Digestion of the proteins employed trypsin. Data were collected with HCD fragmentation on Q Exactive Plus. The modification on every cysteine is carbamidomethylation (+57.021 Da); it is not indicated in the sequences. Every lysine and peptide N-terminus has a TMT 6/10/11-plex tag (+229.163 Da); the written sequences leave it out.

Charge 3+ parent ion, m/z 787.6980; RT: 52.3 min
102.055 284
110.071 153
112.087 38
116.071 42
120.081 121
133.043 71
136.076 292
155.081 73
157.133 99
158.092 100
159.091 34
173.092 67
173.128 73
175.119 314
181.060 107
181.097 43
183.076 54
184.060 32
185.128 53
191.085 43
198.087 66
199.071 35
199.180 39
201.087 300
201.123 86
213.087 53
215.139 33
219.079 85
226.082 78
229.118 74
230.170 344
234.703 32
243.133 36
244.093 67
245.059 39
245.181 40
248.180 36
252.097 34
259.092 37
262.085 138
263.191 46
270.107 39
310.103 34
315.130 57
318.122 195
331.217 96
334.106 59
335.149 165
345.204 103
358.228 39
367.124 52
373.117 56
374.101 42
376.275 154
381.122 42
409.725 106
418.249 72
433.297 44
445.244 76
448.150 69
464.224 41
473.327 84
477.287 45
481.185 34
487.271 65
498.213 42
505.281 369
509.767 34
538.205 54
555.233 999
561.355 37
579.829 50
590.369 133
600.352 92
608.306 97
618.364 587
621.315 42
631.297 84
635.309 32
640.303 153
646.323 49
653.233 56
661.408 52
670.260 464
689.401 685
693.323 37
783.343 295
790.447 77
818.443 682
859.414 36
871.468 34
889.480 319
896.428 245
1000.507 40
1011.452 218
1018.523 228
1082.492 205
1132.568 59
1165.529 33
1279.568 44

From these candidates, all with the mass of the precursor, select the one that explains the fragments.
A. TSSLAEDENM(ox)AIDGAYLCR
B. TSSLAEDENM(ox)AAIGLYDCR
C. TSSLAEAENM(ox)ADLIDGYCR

TSSLAEAENM(ox)ADLIDGYCR, option C.

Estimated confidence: 99%
Ions assigned:
m/z 555.233: y(4)+
m/z 689.401: b(5)+
m/z 818.443: b(6)+
m/z 618.364: b(4)+
m/z 670.260: y(5)+
m/z 505.281: b(3)+
m/z 230.170: tag ion
m/z 889.480: b(7)+
m/z 175.119: y(1)+
m/z 201.087: internal AE
m/z 783.343: y(6)+
m/z 136.076: immonium Y
m/z 102.055: immonium E
m/z 896.428: y(7)+
m/z 1018.523: b(8)+
m/z 1011.452: y(8)+
m/z 1082.492: y(9)+
m/z 318.122: y(2)-NH3+
m/z 335.149: y(2)+
m/z 262.085: internal NM(ox)
m/z 590.369: a(4)+
m/z 158.092: y(1)-NH3+
m/z 157.133: internal LA-CO
m/z 331.217: b(1)+
m/z 600.352: b(4)-H2O+
m/z 201.123: internal SL
m/z 219.079: internal M(ox)A
m/z 226.082: internal EN-H2O
m/z 790.447: a(6)+
m/z 229.118: internal DL
m/z 173.128: internal SL-CO
m/z 418.249: b(2)+
m/z 133.043: immonium C(cam)
m/z 448.150: internal NM(ox)AD
m/z 244.093: internal EN
m/z 173.092: internal AE-CO
m/z 487.271: b(3)-H2O+
m/z 1132.568: b(9)+
m/z 334.106: internal M(ox)AD
m/z 315.130: internal AEN
m/z 653.233: y(5)-NH3+
m/z 183.076: internal AE-H2O
m/z 538.205: y(4)-NH3+
m/z 185.128: internal LA
m/z 661.408: a(5)+
m/z 477.287: a(3)+
m/z 1279.568: y(11)-CH4SO+
m/z 191.085: internal M(ox)A-CO
m/z 498.213: y(3)+
m/z 381.122: internal GYC
m/z 1000.507: b(8)-H2O+
m/z 112.087: immonium R-NH3
m/z 871.468: b(7)-H2O+
m/z 481.185: y(3)-NH3+
m/z 1165.529: y(10)-CH4SO+